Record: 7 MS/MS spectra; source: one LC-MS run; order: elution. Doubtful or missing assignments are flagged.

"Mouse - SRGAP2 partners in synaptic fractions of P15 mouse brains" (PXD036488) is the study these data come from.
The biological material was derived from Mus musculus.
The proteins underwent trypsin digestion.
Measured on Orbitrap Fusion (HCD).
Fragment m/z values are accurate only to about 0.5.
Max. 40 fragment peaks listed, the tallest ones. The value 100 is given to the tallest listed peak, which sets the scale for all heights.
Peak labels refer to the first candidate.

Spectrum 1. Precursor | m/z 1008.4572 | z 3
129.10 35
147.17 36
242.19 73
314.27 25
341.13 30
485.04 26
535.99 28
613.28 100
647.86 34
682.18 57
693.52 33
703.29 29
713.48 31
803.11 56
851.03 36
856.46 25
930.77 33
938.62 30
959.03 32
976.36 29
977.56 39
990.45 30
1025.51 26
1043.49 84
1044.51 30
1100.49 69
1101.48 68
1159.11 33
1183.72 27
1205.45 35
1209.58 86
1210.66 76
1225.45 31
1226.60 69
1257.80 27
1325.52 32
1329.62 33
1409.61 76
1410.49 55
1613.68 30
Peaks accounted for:
129.10 y1-H2O
147.17 y1
242.19 b2
341.13 b3
613.28 y11 2+
682.18 y6
990.45 y19 2+
1025.51 b10-H2O
1043.49 b10
1044.51 b10 isotope
1225.45 y11
1409.61 y13
1410.49 y13 isotope
1613.68 b16
Potential peptides:
- IQVSSEKEAAPDTGAEPSPEDSDPTYSSK isolated at M+1 (prob. 85%)
Calculated monoisotopic mass: 3021.3575 Da
Intensity explained: 40%
Bond coverage: 7 of 28

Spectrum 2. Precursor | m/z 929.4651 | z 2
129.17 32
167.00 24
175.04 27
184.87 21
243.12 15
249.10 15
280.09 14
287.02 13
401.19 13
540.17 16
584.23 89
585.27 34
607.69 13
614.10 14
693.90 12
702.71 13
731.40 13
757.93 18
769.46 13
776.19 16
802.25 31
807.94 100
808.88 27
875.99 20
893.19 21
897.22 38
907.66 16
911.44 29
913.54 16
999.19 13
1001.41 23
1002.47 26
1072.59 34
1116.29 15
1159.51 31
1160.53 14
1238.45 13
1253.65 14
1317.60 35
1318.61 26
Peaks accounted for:
175.04 y1
243.12 b2
540.17 b5
584.23 y5
585.27 y5 isotope
731.40 y6
802.25 y7
807.94 y16 2+
1001.41 y9
1072.59 y10
1159.51 y11
1160.53 y11 isotope
1317.60 y13
1318.61 y13 isotope
Potential peptides:
- LEPSLGTSAAQAM[Oxidation]PPSQR isolated at M+1 (prob. 99%)
Calculated monoisotopic mass: 1855.9098 Da
Intensity explained: 50%
Bond coverage: 9 of 17
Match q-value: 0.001

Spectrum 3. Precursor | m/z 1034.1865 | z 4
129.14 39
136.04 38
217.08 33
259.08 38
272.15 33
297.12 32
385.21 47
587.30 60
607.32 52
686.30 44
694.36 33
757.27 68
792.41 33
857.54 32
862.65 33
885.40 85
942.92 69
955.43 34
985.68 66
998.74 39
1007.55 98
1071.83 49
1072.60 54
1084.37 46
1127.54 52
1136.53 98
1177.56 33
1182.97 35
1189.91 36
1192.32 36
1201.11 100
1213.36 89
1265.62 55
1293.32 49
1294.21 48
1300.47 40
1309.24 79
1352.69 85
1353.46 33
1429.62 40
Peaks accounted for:
136.04 imm Y
272.15 y2
385.21 y3
587.30 y5
607.32 b5 or b11 2+
686.30 y6
694.36 b6
757.27 y7
792.41 y15 2+
885.40 y17 2+
942.92 y18 2+
955.43 b9
1007.55 y19 2+
1071.83 y20 2+
1084.37 b10
1136.53 y21 2+
1201.11 y22 2+
1213.36 b11
1265.62 y23 2+
1300.47 b12
1309.24 y24 2+
1352.69 y25 2+
1429.62 b13
Potential peptides:
- KVTDYSSSSEESESSEEEEEDGESETHDGTVAVSDIPR isolated at M+1 (prob. 99%)
Calculated monoisotopic mass: 4131.7160 Da
Intensity explained: 67%
Bond coverage: 20 of 37
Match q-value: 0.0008

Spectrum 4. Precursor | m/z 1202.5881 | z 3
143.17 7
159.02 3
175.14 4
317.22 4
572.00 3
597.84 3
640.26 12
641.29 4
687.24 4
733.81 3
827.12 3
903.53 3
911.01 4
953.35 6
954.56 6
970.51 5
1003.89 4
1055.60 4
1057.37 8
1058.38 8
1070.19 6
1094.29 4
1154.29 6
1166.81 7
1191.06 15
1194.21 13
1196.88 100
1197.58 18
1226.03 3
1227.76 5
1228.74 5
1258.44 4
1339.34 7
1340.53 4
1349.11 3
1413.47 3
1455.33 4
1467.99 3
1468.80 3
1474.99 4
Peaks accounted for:
175.14 y1
597.84 y12 2+
640.26 y6
641.29 y6 isotope
911.01 y18 2+
970.51 y10
1057.37 y11
1194.21 y12
1467.99 y29 2+
Potential peptides:
- QPTAEGSGSDTHSVESLTAQNLSLHSGTATPPLTGR isolated at M+1 (prob. 60%)

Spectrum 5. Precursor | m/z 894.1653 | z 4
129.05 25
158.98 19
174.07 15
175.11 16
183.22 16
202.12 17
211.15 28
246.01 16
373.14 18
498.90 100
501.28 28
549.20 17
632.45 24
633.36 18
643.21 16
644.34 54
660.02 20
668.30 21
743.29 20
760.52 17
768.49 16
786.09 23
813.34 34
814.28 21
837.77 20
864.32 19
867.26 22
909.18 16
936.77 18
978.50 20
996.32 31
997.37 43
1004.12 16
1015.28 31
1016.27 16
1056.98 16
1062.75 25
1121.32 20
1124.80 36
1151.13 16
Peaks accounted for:
129.05 y1-H2O
158.98 imm W
174.07 a2
202.12 b2
373.14 y3
644.34 y6
668.30 y12 2+ or y18 3+
743.29 y7 or b6
837.77 y15 2+
1062.75 y28 3+
1124.80 y29 3+
Potential peptides:
- NSWNQIHFSNSQQDLVTHTNESFDVPSSPEK isolated at M+1 (prob. 85%)
Calculated monoisotopic mass: 3571.6240 Da
Intensity explained: 28%
Bond coverage: 5 of 30
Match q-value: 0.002

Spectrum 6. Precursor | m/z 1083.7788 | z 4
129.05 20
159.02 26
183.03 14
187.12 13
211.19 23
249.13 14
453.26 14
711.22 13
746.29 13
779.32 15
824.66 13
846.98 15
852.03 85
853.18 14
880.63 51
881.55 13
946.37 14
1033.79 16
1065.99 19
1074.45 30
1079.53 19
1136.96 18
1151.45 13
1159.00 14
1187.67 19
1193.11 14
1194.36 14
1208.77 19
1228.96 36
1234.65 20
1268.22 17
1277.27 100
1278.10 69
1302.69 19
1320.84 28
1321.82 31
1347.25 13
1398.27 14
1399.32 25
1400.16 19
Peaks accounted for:
159.02 imm W
211.19 b2-NH3
711.22 b13 2+
779.32 y6-NH3
824.66 b15 2+
852.03 y22 3+
1136.96 y19 2+
1228.96 y21 2+
1234.65 b12
1268.22 y22-H2O 2+
1277.27 y22 2+
Potential peptides:
- KVPVPEGLDLDAWINEPPSDSESEDEKPKAIFHEEEPR isolated at M+3 (prob. 55%)

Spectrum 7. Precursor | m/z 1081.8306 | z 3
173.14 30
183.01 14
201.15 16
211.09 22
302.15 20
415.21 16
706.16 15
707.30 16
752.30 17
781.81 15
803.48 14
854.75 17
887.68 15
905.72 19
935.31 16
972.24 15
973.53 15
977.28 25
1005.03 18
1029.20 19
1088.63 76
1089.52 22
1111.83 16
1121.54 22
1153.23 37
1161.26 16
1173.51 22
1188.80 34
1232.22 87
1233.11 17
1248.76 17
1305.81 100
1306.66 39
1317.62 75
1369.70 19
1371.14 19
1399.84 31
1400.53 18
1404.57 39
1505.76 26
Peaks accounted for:
173.14 a2
183.01 b2-H2O
201.15 b2
302.15 y3-NH3
752.30 y8
972.24 y10
1029.20 y11
1088.63 y22 2+
1153.23 y23 2+
1188.80 y24 2+
1232.22 y25 2+
1305.81 y26 2+
1317.62 y15
1371.14 y27 2+
1399.84 y28 2+
1404.57 y16
Potential peptides:
- SIDEGMFSAEPYLRLESGGSSGGYGAYAAGSR isolated at M+1 (prob. 90%)
Calculated monoisotopic mass: 3241.4622 Da
Intensity explained: 58%
Bond coverage: 13 of 31
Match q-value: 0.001